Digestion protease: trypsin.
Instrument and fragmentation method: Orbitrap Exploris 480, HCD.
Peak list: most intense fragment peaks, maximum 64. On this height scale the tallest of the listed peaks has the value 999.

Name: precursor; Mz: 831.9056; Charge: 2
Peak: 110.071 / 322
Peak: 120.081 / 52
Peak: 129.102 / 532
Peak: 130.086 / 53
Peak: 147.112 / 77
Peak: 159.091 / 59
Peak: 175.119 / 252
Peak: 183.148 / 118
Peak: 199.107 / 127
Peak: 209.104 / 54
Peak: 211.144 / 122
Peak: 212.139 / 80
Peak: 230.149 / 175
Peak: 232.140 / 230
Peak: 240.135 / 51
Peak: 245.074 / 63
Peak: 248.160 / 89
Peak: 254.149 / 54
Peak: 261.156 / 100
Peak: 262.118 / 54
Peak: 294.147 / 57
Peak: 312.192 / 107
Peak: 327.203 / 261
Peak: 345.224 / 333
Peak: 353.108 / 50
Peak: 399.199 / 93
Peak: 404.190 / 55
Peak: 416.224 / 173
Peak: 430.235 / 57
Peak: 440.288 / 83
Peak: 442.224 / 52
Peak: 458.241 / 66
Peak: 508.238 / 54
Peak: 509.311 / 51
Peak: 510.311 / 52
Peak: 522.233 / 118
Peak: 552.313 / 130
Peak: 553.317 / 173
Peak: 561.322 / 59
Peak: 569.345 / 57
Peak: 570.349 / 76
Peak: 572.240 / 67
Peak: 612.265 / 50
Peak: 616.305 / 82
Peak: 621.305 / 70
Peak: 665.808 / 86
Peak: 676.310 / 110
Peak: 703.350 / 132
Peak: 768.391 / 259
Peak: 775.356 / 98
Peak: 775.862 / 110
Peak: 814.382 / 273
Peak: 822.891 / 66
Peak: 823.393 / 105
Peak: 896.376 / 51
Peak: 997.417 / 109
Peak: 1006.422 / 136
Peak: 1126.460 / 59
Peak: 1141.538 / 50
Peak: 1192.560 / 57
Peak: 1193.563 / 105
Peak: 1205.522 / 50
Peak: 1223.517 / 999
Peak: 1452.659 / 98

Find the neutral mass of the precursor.
That works out to 1661.797 Da: (m/z − 1.00728) × 2.

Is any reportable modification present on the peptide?
None to report.

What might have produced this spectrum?
LPTKPETSFEEGDGR [90%]

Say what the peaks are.
175.119: y1+ +R
232.140: y2+ +G
404.190: y4+ +GD
896.376: y8+
997.417: y9+ +T
1126.460: y10+ +E
1223.517: y11+ +P
612.265: y11++
676.310: y12++ +K
1452.659: y13+ +T
775.356: y14++ +P
211.144: b2+ +LP
312.192: b3+ +T
440.288: b4+ +K
1205.522: y11-H2O+
621.305: b11-H2O++
183.148: a2+
822.891: parent-H2O++
823.393: parent-NH3++
327.203: int(PTK)
120.081: F immonium
775.862: y14++ isotope

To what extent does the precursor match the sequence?
m/z calculated: 831.9021. Resulting error: +4.2 ppm.

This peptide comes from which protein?
Liprin-beta-1 (Ppfibp1, Q8C8U0), residues 396 to 410.

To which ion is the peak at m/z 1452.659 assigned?
m/z 1452.659 is y13+: the last 13 residues (TKPETSFEEGDGR), charge 1+.